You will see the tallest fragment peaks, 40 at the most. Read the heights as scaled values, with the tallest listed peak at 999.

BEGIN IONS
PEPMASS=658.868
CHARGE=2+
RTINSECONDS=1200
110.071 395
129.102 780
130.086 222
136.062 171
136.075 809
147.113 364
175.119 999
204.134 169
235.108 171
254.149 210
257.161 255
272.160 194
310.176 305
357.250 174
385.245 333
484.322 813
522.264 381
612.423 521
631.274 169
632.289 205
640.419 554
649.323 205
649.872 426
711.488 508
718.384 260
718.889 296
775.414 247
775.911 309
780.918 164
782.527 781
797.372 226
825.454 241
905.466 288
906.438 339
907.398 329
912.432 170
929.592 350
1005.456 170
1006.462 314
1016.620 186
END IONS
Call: EGNSFAVKPVIR
Confidence: high
PTMs: none; Elemental formula: C59H97N17O17; From protein: Cupin 2 conserved barrel domain protein (Amuc_0801, B2UQ99); Neutral mass: 1315.721 Da
Identified fragments: 175.12 (y1) | 484.32 (y4) | 612.42 (y5) | 649.87 (precursor-H2O++) | 711.49 (y6) | 782.53 (y7) | 929.59 (y8) | 1016.62 (y9)

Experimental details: Species sampled: Akkermansia muciniphila ATCC BAA-835. Conditions of this sample: strain: MucT (ATCC BAA-835); material: cells; medium: basal medium; treatment: vehicle control; time: 21 h. Digested with trypsin. Mass spectrometer: Orbitrap Exploris 480. Fragmentation method: HCD.